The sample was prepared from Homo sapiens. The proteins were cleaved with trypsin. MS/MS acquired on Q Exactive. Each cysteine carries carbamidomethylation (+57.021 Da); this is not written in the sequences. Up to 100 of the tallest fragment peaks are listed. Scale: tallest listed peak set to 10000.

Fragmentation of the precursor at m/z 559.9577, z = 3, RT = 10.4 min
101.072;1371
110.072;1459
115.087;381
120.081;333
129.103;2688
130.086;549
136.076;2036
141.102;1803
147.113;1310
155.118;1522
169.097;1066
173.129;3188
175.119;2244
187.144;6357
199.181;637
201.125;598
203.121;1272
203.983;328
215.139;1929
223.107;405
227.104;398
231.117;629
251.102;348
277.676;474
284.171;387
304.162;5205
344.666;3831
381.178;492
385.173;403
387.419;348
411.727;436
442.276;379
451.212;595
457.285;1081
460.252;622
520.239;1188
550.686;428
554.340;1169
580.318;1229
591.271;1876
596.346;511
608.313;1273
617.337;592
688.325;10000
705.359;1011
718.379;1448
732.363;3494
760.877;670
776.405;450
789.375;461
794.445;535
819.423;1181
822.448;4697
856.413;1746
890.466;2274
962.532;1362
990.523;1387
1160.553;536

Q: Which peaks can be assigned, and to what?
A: y6 = 688.33; a2 = 187.14; y2 = 304.16; b8 = 822.45; y6++ = 344.67; y14++ = 732.36; y1 = 175.12; b2 = 215.14; y5 = 591.27; int(PA-CO) = 141.10; y8 = 856.41; b10 = 990.52; y4 = 520.24; int(PA) = 169.10; b9++ = 460.25; a8 = 794.45; b6 = 596.35; int(PGPE) = 381.18; b8++ = 411.73; int(PATD) = 385.17; int(PE) = 227.10; b4 = 442.28

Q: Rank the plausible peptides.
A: TLARPGPEPAPATDER
Match probability: 99%
Alternatives: -

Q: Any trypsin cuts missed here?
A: No missed cleavages.

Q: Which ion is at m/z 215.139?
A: The peak at m/z 215.139 belongs to b2, i.e. the first 2 residues (TL), charge 1+.

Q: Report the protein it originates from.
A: Plectin (PLEC, Q15149), residues 162 to 177.

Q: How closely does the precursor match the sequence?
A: m/z (calc) = 559.9567; error = +1.8 ppm.